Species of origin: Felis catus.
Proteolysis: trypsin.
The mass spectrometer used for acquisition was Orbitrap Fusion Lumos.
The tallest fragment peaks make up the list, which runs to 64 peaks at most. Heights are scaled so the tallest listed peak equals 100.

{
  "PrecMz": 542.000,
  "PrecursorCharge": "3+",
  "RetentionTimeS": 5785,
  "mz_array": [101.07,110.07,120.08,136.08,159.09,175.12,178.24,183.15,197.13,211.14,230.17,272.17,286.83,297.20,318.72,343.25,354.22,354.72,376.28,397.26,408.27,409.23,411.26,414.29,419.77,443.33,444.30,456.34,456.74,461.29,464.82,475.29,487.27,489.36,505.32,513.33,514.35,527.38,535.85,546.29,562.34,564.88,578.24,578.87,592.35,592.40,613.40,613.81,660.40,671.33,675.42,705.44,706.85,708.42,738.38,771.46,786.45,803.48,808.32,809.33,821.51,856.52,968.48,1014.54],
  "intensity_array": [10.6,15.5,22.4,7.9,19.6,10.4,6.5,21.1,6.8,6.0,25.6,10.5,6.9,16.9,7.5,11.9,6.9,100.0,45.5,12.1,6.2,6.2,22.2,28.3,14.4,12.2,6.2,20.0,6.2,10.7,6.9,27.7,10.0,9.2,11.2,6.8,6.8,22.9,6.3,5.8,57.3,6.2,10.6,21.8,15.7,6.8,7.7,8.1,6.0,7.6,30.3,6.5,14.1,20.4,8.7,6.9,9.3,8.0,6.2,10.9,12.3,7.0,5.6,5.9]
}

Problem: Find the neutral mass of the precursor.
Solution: (m/z − 1.00728) × 3 = 1622.978 Da.

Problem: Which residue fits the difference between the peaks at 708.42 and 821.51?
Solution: Subtraction gives 113.09, which matches the residue mass of leucine or isoleucine (L/I) (113.08).

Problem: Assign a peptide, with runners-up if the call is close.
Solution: (tmt)-LLHDLQIGEK(tmt)
Reliability: near certain

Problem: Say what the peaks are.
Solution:
101.07 immonium Q
110.07 immonium H
230.17 intact tag
297.20 b3^2+
343.25 b1
354.72 b4^2+
376.28 y1
411.26 b5^2+
456.34 b2
475.29 b6^2+
505.32 y2
562.34 y3
675.42 y4
708.42 b4
786.45 y5-NH3
803.48 y5
821.51 b5

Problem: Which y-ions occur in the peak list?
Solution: y1, y2, y3, y4 and y5.

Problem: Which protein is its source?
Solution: RNA binding motif protein 25 (RBM25, A0ABI7ZGC1), residues 165 to 174.

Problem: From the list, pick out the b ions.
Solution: b1, b2, b3, b4, b5 and b6.